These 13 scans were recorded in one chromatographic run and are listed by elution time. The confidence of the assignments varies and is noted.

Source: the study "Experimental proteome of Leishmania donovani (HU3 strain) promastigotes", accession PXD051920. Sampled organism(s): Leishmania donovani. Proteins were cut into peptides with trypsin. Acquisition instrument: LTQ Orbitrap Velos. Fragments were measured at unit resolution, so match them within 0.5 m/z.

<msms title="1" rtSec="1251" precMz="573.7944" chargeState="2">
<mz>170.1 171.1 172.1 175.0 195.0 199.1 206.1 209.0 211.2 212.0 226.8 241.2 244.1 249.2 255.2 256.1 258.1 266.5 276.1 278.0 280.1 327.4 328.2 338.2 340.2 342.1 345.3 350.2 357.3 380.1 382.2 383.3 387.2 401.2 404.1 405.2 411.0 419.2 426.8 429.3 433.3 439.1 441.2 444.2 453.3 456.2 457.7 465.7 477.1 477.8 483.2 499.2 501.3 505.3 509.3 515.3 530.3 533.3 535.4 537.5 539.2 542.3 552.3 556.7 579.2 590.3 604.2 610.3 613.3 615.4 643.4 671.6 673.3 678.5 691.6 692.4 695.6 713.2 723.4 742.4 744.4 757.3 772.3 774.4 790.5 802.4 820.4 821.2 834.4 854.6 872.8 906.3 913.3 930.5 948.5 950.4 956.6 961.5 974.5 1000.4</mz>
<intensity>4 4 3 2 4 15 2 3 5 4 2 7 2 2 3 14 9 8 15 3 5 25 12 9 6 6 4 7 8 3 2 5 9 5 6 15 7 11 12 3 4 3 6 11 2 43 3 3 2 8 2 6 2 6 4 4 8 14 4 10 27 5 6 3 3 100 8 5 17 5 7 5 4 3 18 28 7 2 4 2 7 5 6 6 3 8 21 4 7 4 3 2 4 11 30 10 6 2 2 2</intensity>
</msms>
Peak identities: y1 at 175.0 | y2 at 276.1 | y3 at 405.2 | y5 at 533.3 | y6 at 590.3 | y8 at 820.4 | y9 at 948.5 | b2 at 199.1 | b4 at 456.2 | b8 at 742.4 | y3-H2O at 387.2 | y8-H2O at 802.4 | y9-H2O at 930.5 | b5-H2O at 539.2 | y2-H2O or y5-H2O²⁺ at 258.1
Peptide matches:
1. VVQQ[+0.9840]TGGAETR - highly likely
2. VVQ[+0.9840]QTGGAETR - less likely
Calculated monoisotopic mass: 1145.5677 Da
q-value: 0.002

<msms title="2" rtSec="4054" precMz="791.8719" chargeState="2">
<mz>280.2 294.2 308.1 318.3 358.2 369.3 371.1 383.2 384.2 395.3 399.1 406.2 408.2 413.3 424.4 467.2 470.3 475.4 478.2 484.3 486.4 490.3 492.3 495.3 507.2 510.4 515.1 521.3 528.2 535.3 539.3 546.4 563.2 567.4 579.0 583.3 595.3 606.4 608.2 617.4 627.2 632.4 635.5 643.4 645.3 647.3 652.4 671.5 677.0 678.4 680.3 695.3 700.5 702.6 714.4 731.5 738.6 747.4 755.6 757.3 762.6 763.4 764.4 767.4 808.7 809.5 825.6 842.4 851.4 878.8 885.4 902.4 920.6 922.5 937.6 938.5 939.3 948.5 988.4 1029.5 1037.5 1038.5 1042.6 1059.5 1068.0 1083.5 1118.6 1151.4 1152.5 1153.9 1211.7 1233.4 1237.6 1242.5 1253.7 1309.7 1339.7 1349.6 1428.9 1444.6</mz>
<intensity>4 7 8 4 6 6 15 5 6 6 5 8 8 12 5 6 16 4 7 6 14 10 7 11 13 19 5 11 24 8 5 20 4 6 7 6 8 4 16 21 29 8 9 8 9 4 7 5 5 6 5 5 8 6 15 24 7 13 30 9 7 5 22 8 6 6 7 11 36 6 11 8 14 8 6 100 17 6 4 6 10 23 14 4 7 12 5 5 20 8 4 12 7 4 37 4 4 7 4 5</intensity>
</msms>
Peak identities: y4 at 507.2 | y5 at 635.5 | y6 at 764.4 | y7 at 851.4 | y8 at 938.5 | y9 at 1037.5 | y10 at 1152.5 | y11 at 1253.7 | b5 at 546.4 | b6 at 645.3 | b9 at 948.5 | b12 at 1349.6 | y4-NH3 at 490.3 | y6-NH3 at 747.4 | y9-H2O²⁺ at 510.4 | b4-H2O at 413.3 | b5-H2O at 528.2 | b7-H2O at 714.4 | b10-NH3 at 1059.5 | a6 or y5-H2O at 617.4 | b6-H2O or y11²⁺ at 627.2 | y8 iso1 at 939.3
Peptide matches:
1. ETVTDVSSQ[+0.9840]QC[+57.0215]LSK - highly likely
Calculated monoisotopic mass: 1581.7192 Da
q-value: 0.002

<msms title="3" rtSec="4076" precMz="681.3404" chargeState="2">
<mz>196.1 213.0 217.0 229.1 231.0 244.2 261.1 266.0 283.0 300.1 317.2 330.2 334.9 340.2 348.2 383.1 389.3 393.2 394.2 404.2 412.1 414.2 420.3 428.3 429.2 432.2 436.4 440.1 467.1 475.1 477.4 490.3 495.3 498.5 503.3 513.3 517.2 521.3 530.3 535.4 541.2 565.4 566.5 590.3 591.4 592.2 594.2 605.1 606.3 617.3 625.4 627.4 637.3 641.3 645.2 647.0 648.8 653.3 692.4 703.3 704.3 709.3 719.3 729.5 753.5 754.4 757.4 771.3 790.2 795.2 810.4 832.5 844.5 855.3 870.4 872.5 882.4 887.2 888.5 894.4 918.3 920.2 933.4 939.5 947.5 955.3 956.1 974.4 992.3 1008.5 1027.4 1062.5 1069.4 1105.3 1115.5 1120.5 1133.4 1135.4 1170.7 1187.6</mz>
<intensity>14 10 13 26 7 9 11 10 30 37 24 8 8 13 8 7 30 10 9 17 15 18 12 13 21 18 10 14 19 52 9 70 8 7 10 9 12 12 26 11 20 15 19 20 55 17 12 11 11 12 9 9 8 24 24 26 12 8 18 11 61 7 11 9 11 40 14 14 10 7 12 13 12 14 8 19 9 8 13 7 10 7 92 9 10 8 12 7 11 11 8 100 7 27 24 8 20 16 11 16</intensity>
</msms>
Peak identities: y3 at 389.3 | y4 at 490.3 | y5 at 591.4 | y6 at 704.3 | y7 at 832.5 | y8 at 933.4 | y9 at 1062.5 | y10 at 1133.4 | b2 at 229.1 | b3 at 300.1 | b4 at 429.2 | b5 at 530.3 | b7 at 771.3 | b8 at 872.5 | b11 at 1187.6 | b3-NH3 at 283.0 | b4-NH3 at 412.1 | b5-NH3 at 513.3 | b6-NH3 at 641.3 | b7-H2O at 753.5 | b7-NH3 at 754.4 | b8-NH3 at 855.3 | b9-H2O at 955.3 | b10-NH3 at 1027.4 | y5 iso1 at 592.2
Peptide matches:
1. NNAETQLTTAE[+14.0157]R - highly likely
Calculated monoisotopic mass: 1360.6583 Da
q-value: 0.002

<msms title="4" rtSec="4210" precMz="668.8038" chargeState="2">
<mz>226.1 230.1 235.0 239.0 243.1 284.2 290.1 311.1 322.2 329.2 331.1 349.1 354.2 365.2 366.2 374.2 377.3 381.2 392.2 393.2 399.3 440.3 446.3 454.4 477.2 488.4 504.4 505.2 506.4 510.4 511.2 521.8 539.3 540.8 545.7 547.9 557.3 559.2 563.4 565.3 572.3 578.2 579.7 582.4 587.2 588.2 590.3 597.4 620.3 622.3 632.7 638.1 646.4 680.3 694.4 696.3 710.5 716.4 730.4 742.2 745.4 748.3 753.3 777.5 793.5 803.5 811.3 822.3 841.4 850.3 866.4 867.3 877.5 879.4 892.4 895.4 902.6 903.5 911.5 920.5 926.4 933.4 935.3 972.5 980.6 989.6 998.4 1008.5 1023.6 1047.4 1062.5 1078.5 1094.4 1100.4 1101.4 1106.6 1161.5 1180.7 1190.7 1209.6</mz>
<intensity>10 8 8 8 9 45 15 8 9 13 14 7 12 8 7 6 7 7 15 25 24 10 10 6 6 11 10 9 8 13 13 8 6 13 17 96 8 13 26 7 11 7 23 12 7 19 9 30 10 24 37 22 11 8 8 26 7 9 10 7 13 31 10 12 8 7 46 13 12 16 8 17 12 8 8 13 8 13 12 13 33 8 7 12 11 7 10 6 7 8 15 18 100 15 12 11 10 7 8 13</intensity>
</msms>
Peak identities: y2 at 290.1 | y4 at 510.4 | y6 at 696.3 | y7 at 811.3 | y8 at 926.4 | y10 at 1094.4 | y10²⁺ at 547.9 | b2 at 243.1 | b10 at 1047.4 | y5-NH3 at 622.3 | b3-H2O at 322.2 | b4-H2O at 393.2 | b7-H2O at 680.3 | b9-H2O at 866.4
Peptide matches:
1. ELPADDGEGYE[+14.0157]K - highly likely
Calculated monoisotopic mass: 1335.5830 Da
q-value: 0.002

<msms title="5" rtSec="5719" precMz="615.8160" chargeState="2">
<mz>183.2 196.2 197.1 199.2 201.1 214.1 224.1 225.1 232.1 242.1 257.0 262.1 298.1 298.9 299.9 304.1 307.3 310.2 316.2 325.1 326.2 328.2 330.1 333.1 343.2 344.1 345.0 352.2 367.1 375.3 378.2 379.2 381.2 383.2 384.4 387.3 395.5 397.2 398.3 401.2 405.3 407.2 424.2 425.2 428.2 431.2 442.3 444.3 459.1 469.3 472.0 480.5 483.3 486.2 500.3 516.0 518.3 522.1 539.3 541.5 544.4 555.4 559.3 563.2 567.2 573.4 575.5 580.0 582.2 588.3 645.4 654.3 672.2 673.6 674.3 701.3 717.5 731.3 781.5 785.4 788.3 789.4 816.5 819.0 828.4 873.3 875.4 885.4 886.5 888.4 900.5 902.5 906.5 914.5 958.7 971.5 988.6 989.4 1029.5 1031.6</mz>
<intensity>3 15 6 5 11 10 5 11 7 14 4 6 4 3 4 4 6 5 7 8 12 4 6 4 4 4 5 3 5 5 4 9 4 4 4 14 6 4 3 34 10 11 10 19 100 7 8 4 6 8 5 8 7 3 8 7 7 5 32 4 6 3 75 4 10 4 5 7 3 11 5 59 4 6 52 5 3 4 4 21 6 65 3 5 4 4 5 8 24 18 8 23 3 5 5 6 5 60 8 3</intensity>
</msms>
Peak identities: y2 at 232.1 | y4 at 428.2 | y5 at 559.3 | y6 at 674.3 | y7 at 789.4 | y8 at 888.4 | y9 at 989.4 | b2 at 242.1 | b3 at 343.2 | b4 at 442.3 | b6 at 672.2 | b8 at 900.5 | b2-H2O at 224.1 | b2-NH3 at 225.1 | b3-H2O at 325.1 | b3-NH3 at 326.2 | b4-H2O at 424.2 | b4-NH3 at 425.2 | b5-H2O at 539.3 | b6-H2O at 654.3 | b7-H2O at 785.4 | a2 or y2-H2O at 214.1
Peptide matches:
1. QITVN[+0.9840]DMPVGR - almost certain
Calculated monoisotopic mass: 1229.6074 Da
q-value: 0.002

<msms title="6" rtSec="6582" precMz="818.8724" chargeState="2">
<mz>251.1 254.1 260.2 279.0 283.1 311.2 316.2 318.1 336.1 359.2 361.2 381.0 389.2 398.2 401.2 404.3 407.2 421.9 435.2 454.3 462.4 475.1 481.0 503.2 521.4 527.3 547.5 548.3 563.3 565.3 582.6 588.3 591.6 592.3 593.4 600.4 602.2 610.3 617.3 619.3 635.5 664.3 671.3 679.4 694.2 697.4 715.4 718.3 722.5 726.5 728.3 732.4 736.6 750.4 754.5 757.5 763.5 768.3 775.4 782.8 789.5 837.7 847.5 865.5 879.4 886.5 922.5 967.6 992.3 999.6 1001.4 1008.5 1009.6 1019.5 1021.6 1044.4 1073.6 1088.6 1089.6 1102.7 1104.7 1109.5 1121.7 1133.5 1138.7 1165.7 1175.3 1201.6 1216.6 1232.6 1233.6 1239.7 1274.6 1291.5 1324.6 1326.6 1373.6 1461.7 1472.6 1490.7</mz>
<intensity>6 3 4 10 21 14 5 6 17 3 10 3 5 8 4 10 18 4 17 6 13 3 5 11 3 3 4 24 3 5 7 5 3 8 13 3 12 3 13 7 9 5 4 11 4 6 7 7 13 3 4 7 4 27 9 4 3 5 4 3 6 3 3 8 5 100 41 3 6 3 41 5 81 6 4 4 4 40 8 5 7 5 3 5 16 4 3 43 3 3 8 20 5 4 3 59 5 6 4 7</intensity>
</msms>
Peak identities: y2 at 260.2 | y3 at 361.2 | y4 at 462.4 | y5 at 593.4 | y6 at 722.5 | y7 at 865.5 | y8 at 922.5 | y9 at 1009.6 | y10 at 1138.7 | y11 at 1239.7 | y12 at 1326.6 | b2 at 311.2 | b3 at 398.2 | b6 at 715.4 | b13 at 1490.7 | y7-H2O at 847.5 | b5-H2O at 610.3 | b6-H2O at 697.4 | b7-H2O at 754.5 | a2 at 283.1 | a5 at 600.4
Peptide matches:
1. FYSTESGE[+14.0157]EMTTLK - about even
2. FYSTESGEE[+14.0157]MTTLK - about even

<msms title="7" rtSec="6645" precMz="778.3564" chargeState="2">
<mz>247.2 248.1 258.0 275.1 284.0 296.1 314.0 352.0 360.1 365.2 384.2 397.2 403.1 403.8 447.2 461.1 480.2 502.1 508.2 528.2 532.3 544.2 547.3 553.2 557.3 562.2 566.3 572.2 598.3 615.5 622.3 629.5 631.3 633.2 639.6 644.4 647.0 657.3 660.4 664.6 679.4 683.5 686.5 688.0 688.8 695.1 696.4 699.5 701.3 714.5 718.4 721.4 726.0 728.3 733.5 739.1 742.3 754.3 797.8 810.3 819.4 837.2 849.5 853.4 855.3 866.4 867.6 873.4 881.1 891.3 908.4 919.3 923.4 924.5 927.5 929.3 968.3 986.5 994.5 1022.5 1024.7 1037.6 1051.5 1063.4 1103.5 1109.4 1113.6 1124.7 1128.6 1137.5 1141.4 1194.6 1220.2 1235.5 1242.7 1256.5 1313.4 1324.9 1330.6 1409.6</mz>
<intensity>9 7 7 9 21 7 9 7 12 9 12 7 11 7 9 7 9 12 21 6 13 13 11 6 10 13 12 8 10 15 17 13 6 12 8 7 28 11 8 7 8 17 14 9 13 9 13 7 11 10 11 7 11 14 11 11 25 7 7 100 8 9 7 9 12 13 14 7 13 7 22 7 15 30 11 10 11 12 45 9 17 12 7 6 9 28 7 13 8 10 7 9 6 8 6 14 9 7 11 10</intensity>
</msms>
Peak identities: y2 at 275.1 | y3 at 403.1 | y4 at 532.3 | y6 at 810.3 | y7 at 923.4 | y8 at 994.5 | y9 at 1109.4 | y10 at 1256.5 | y11²⁺ at 686.5 | b4 at 447.2 | b5 at 562.2 | b6 at 633.2 | b12 at 1409.6 | b5-H2O at 544.2 | b7-H2O at 728.3 | b8-H2O at 891.3
Peptide matches:
1. SPDFDAIYDQ[+0.9840]QQK - more likely than not
2. SPDFDAIYDQQ[+0.9840]QK - less likely
3. SPDFDAIYDQQQ[+0.9840]K - less likely
Protein: Alba family protein (CGC20_17395, A0A3Q8I9F4)

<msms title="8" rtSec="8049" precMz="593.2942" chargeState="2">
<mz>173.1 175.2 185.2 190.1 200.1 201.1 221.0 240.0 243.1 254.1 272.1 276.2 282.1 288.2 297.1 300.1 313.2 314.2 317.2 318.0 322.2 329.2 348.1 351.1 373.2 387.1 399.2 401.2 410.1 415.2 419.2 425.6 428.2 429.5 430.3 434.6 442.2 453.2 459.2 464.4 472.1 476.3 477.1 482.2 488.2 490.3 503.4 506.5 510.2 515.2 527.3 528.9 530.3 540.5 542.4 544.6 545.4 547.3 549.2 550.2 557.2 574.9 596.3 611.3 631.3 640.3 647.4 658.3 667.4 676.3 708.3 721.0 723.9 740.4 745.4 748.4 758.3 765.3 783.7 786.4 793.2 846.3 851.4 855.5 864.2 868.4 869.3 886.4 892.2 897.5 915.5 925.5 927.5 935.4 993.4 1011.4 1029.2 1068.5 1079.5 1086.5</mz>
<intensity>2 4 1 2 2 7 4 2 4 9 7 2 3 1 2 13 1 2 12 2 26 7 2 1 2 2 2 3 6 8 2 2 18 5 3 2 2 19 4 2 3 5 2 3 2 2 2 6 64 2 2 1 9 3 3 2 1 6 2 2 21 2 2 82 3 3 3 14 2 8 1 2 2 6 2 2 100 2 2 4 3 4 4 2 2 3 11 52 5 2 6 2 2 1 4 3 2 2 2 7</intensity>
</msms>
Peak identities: y1 at 175.2 | y2 at 322.2 | y3 at 453.2 | y4 at 510.2 | y5 at 611.3 | y6 at 758.3 | y7 at 886.4 | y9 at 1086.5 | b3 at 300.1 | b4 at 428.2 | b6 at 676.3 | y7-H2O at 868.4 | y7-NH3 at 869.3 | y9-H2O at 1068.5 | b3-H2O at 282.1 | b4-H2O at 410.1 | b5-H2O at 557.2 | b6-H2O at 658.3 | b8-H2O at 846.3 | b9-H2O at 993.4 | a3 at 272.1
Peptide matches:
1. VGE[+14.0157]QFTGMFR - highly likely
Calculated monoisotopic mass: 1184.5648 Da
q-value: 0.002

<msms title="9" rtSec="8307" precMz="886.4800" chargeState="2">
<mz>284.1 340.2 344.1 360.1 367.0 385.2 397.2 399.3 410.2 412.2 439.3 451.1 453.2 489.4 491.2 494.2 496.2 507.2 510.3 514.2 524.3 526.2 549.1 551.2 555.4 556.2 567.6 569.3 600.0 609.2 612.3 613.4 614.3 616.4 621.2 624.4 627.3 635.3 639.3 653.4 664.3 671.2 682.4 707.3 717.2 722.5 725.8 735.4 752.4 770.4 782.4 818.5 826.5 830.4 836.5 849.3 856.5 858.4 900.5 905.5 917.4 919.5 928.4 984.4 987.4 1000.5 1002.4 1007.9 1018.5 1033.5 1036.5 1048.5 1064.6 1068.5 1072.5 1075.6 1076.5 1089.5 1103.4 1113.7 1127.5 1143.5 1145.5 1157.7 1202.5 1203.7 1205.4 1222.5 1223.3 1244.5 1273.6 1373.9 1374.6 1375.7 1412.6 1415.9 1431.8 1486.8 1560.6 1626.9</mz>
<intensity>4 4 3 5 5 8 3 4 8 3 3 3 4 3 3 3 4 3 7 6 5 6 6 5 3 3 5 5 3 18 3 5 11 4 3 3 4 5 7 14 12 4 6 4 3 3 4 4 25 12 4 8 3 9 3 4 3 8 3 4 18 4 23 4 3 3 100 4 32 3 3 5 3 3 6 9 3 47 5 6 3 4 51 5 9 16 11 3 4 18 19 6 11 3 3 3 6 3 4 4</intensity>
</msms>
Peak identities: y3 at 360.1 | y7 at 818.5 | y9 at 1002.4 | y10 at 1145.5 | y11 at 1244.5 | b4 at 399.3 | b6 at 627.3 | b7 at 770.4 | b13 at 1412.6 | y9-H2O at 984.4 | y10-H2O at 1127.5 | b5-H2O at 510.3 | b6-H2O at 609.2 | b7-H2O at 752.4 | b8-H2O at 849.3 | y11-H2O²⁺ or y11-NH3²⁺ at 614.3
Peptide matches:
1. TIALEVE[+14.0157]PSDTIENVK - highly likely
Calculated monoisotopic mass: 1770.9251 Da
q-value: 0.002

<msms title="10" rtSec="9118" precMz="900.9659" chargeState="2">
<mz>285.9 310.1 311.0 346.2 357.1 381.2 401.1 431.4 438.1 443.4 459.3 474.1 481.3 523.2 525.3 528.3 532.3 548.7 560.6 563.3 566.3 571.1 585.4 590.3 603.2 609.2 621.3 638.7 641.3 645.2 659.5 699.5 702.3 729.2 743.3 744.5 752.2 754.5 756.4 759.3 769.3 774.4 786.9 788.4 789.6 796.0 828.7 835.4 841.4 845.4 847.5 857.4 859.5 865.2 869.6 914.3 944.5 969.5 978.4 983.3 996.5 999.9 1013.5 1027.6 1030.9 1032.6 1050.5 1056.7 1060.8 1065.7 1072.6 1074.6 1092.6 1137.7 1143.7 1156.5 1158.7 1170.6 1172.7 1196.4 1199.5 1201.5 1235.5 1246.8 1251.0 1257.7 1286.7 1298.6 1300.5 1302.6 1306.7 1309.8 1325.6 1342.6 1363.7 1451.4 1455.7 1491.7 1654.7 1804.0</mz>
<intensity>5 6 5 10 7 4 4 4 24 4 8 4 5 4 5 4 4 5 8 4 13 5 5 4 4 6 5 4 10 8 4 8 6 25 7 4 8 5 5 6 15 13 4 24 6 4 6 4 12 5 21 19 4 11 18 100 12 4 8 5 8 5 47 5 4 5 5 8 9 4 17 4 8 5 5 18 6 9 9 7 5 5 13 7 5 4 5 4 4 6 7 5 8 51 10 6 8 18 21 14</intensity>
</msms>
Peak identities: y2 at 310.1 | y3 at 381.2 | y4 at 438.1 | y5 at 566.3 | y6 at 729.2 | y7 at 857.4 | y8 at 914.3 | y9 at 1013.5 | y10 at 1156.5 | y12 at 1342.6 | y13 at 1455.7 | b3 at 346.2 | b4 at 459.3 | b6 at 645.2 | b7 at 788.4 | b9 at 944.5 | b10 at 1072.6 | b11 at 1235.5 | b12 at 1363.7 | b14 at 1491.7 | b15 at 1654.7 | y9-NH3 at 996.5 | y12-NH3 at 1325.6 | b8-H2O at 869.6 | a8 at 859.5
Peptide matches:
1. VFVIGEE[+14.0157]VGQYQGAYK - more likely than not
2. VFVIGE[+14.0157]EVGQYQGAYK - less likely

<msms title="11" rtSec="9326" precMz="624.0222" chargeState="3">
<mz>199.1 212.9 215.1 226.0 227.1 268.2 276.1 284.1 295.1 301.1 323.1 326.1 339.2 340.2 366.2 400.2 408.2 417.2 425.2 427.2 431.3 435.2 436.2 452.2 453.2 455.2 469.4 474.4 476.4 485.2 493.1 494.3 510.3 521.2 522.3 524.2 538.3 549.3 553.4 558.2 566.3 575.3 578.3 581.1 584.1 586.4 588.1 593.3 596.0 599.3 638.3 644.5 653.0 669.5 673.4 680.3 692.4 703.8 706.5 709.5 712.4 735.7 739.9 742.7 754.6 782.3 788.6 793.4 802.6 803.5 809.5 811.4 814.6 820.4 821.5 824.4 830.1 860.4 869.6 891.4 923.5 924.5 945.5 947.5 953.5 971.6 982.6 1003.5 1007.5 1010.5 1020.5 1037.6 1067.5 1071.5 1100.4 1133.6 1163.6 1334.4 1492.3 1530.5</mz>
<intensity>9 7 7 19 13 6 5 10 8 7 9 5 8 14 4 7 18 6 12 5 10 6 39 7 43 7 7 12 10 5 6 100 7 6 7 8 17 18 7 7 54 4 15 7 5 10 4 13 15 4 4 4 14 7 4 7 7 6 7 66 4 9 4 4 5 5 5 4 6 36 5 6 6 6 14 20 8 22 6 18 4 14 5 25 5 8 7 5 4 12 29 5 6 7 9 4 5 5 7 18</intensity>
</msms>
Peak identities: y2 at 284.1 | y3²⁺ at 199.1 | y4 at 494.3 | y5 at 593.3 | y6 at 706.5 | y7 at 803.5 | y8 at 860.4 | y9 at 947.5 | y9²⁺ at 474.4 | y12²⁺ at 653.0 | y13²⁺ at 709.5 | y15²⁺ at 830.1 | y16³⁺ at 586.4 | b4 at 340.2 | b5 at 453.2 | b6 at 566.3 | b8 at 824.4 | b9 at 923.5 | b10 at 1010.5 | b11 at 1067.5 | y4-H2O at 476.4 | y5-H2O at 575.3 | b4-NH3 at 323.1 | b5-H2O at 435.2 | b6-NH3 at 549.3 | b7-NH3 at 692.4 | a5 at 425.2 | a6 at 538.3
Peptide matches:
1. GGPQLLE[+14.0157]DVSGPLVPLHK - more likely than not
2. GGPQLLED[+14.0157]VSGPLVPLHK - less likely
Protein: Gim5A protein, putative (CGC20_14885, A0A3Q8IVG4)

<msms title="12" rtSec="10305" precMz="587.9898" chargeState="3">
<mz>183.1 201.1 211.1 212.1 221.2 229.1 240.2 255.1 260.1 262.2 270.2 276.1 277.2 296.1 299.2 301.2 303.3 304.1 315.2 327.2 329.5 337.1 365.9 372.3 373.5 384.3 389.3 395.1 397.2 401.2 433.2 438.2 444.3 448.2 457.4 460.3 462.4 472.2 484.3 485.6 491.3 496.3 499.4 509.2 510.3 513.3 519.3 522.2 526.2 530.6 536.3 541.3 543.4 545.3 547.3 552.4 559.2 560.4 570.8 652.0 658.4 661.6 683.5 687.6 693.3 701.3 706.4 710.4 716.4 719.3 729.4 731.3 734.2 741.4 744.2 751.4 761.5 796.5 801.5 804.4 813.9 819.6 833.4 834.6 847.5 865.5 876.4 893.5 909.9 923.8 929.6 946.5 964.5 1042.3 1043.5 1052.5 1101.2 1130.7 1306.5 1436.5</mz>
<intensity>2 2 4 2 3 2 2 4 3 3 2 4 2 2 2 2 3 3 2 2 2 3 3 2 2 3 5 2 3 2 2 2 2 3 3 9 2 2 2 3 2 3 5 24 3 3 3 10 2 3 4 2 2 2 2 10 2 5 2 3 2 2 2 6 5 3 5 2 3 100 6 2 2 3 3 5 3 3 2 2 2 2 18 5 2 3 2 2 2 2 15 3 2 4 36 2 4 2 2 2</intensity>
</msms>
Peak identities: y2 at 276.1 | y3 at 389.3 | y4 at 460.3 | y7 at 833.4 | y8 at 946.5 | y9 at 1043.5 | b4 at 509.2 | b6 at 719.3 | b8 at 929.6 | b11²⁺ at 652.0 | y9²⁺ or b9²⁺ at 522.2 | b4 iso1 at 510.3 | y7 iso1 at 834.6
Peptide matches:
1. HIDE[+14.0157]PLPILMEAIEK - more likely than not
2. HID[+14.0157]EPLPILMEAIEK - less likely

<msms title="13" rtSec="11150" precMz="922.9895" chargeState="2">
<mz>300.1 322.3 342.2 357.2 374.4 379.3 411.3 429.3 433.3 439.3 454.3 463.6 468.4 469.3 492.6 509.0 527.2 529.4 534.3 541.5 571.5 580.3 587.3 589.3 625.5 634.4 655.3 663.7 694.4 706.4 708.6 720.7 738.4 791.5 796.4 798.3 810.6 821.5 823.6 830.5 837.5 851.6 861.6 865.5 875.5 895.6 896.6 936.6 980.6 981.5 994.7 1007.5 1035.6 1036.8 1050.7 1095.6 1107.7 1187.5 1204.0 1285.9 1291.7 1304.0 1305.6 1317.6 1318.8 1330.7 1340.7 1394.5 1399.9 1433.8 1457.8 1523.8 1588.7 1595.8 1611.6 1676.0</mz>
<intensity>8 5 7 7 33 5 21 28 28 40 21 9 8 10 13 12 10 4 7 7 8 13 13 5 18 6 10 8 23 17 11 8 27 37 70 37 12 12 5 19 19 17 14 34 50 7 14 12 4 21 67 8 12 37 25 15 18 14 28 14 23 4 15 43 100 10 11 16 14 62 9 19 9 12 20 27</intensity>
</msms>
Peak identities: y2 at 322.3 | y4 at 580.3 | y8 at 994.7 | y9 at 1107.7 | y11 at 1317.6 | b3 at 300.1 | b6 at 625.5 | b7 at 738.4 | b8 at 851.6 | b10 at 1035.6 | b13 at 1394.5 | b14 at 1523.8 | y3-H2O at 433.3 | y5-NH3 at 706.4 | a8 at 823.6 | a10 at 1007.5
Peptide matches:
1. GLEIDPLLALSE[+14.0157]EEFR - more likely than not
2. GLEIDPLLALSEE[+14.0157]EFR - less likely